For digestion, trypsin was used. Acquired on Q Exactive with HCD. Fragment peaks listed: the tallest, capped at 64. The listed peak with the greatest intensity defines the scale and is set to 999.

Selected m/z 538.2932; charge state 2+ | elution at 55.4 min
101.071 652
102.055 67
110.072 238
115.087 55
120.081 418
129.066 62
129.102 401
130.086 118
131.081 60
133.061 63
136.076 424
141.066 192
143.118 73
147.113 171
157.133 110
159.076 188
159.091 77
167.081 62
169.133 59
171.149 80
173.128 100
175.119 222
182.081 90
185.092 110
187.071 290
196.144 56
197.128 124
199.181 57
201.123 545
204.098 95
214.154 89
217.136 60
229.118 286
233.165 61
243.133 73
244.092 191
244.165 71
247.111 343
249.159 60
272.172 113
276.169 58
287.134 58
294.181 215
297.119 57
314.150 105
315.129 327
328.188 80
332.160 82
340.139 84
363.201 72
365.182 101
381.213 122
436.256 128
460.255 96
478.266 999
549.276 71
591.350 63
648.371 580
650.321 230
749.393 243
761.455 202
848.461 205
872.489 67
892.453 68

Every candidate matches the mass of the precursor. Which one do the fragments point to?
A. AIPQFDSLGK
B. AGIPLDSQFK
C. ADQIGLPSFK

(C)

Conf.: high, 99%
Annotated peaks: [(101.071, "imm(Q)"), (120.081, "imm(F)"), (129.102, "y1-H2O"), (130.086, "y1-NH3"), (147.113, "y1"), (159.076, "a2"), (187.071, "b2"), (276.169, "y2-H2O"), (287.134, "a3"), (294.181, "y2"), (297.119, "b3-H2O"), (314.150, "internal PSF-H2O"), (315.129, "b3"), (332.160, "internal PSF"), (363.201, "y3-H2O"), (381.213, "y3"), (436.256, "y8-H2O++"), (460.255, "y4-H2O"), (478.266, "y4"), (591.350, "y5"), (648.371, "y6"), (761.455, "y7"), (872.489, "y8-NH3")]